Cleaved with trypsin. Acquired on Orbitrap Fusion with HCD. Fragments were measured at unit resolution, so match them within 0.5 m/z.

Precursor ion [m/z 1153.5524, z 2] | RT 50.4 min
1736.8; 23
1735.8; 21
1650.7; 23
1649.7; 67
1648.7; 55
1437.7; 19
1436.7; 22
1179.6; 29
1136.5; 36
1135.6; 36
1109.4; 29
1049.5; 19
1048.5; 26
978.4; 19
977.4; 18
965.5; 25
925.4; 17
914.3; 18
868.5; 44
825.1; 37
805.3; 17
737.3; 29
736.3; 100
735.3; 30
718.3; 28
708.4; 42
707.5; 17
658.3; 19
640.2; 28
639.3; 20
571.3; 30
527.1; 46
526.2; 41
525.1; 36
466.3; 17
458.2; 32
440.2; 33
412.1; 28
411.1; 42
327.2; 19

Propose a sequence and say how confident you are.
1. LSEGALSPDGTVMATASHDGYVK [0.99]

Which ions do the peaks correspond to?
b5-H2O (440.2) | b5 (458.2) | y4 (466.3) | b6 (571.3) | b7-H2O or y12²⁺ (640.2) | b7 (658.3) | y6 (718.3) | y7 (805.3) | y16²⁺ (825.1) | y17²⁺ (868.5) | y18²⁺ (925.4) | y9 (977.4) | y10 (1048.5) | y10 isotope (1049.5) | y11 (1179.6) | y14 (1436.7) | y14 isotope (1437.7) | y16 (1648.7) | y16 isotope (1649.7) | y17 (1735.8) | y17 isotope (1736.8)